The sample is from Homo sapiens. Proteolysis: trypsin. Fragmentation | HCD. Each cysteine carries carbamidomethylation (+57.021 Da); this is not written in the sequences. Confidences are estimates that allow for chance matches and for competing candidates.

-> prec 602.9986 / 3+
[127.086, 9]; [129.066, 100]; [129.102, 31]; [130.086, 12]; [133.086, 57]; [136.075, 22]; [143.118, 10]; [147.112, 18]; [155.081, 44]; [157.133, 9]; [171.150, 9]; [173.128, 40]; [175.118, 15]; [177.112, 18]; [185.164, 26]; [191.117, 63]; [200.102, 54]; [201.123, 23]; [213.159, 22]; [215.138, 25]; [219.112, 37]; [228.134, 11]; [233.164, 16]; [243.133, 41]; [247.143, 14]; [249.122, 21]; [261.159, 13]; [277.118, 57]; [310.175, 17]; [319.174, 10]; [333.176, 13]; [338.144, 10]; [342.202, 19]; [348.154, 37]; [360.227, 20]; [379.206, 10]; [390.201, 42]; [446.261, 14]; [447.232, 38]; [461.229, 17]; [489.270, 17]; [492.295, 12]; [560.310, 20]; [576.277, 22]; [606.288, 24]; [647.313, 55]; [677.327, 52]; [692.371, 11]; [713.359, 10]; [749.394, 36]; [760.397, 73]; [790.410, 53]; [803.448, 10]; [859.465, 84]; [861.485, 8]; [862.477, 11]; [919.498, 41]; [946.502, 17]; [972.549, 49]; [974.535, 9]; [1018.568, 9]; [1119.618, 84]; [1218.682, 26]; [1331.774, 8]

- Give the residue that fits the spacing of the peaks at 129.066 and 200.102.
  The distance between the peaks is 71.036, which fits the residue mass of alanine (A), 71.037.

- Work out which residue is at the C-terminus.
  The residue is lysine (K).

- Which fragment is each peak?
  b2 at 129.07 | y7 at 859.47 | y9 at 1119.62 | y6 at 760.40 | y5 at 647.31 | b3 at 200.10 | y8 at 972.55 | int. FEL at 390.20 | y3 at 447.23 | int. AFE at 348.15 | y1-H2O at 129.10 | y10 at 1218.68 | y4 at 576.28 | imm(Y) at 136.08 | y9++ at 560.31 | int. LVF at 360.23 | int. ELV at 342.20 | y1 at 147.11 | int. FELV at 489.27 | y2 at 310.18 | y1-NH3 at 130.09 | int. AEH at 338.14 | y11 at 1331.77

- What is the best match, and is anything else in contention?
  GAAFELVFIVLAEHYK (prob. 99%)

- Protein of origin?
  Galectin-4 (LGALS4, P56470), residues 98 to 113.

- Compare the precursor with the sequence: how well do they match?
  That is an error of +1.3 ppm, since the calculated m/z is 602.9978.

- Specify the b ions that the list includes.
  b2 and b3.